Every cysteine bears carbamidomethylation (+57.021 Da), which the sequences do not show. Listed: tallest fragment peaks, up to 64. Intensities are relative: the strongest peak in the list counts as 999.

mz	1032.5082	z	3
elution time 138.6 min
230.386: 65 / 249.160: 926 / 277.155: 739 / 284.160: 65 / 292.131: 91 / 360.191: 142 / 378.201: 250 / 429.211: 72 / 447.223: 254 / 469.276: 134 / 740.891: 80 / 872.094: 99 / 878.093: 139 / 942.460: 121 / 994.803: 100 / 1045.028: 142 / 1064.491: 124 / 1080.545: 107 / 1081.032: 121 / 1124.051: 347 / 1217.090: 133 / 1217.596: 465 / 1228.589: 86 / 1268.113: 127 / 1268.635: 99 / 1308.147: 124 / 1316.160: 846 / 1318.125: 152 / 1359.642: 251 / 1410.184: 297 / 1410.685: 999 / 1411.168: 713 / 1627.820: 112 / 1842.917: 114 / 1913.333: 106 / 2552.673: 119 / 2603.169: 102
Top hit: IYTSPTWSAFVTDSSWSARKSQLVYQS
Posterior probability: 90%
Not ruled out: n/a
Mods: none | Calculated monoisotopic mass: 3094.5036 Da | Share of listed intensity explained: 52% | Bonds covered: 8 of 26 | Protein: Galectin-3-binding protein (LGALS3BP, Q08380) | Residues: 408-434 | Organism: Homo sapiens | Stretches of unproven order: I1-Y2, P5-T6, F10-V11, T12-S27
Matched peaks: 249.160 [a2+] | 277.155 [b2+] | 292.131 [int YQ] | 360.191 [b3-H2O+] | 378.201 [b3+] | 447.223 [b4-H2O+] | 1045.028 [y18++] | 1080.545 [y19++] | 1124.051 [y20++] | 1217.090 [y21++] | 1316.160 [y23++] | 1359.642 [y24++] | 1410.184 [y25++] | 1842.917 [y16+]

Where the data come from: This one is from Homo sapiens. Sample conditions: strain: OVCAR433; material: exosomes from cell culture; health: epithelial ovarian cancer; method: Q Exactive LC-MS/MS. Fragmentation method: HCD.